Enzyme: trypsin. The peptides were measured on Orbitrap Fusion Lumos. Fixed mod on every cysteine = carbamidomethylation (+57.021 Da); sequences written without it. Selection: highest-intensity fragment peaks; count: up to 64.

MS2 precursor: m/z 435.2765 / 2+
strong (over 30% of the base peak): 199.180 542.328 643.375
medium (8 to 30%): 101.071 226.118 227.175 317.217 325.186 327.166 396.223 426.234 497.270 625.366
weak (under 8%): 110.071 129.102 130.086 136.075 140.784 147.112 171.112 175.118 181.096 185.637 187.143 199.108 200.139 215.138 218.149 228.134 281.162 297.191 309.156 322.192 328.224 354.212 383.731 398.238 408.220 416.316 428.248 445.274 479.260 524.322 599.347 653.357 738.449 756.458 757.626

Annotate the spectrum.
y1 +K	147.112
y2 +A	218.149
y3 +V	317.217
y4 +Q	445.274
y5 +P	542.328
y6 +T	643.375
y6++	322.192
y7 +I	756.458
b2 +LI	227.175
b3 +T	328.224
y1-H2O	129.102
y1-NH3	130.086
y2-H2O	200.139
y4-NH3	428.248
y6-H2O	625.366
y7-H2O	738.449
a2	199.180
int(VA)	171.112
int(TP-H2O)	181.096
int(IT-CO)	187.143
int(TP)	199.108
int(IT)	215.138
int(PQ)	226.118
int(QV)	228.134
int(TPQ-H2O)	309.156
int(PQV)	325.186
int(TPQ)	327.166
int(PQVA)	396.223
int(TPQV)	426.234
immonium Q	101.071

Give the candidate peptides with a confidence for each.
LITPQVAK
How sure: 0.99

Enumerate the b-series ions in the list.
b2 and b3.

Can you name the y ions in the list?
y1, y2, y3, y4, y5, y6 and y7.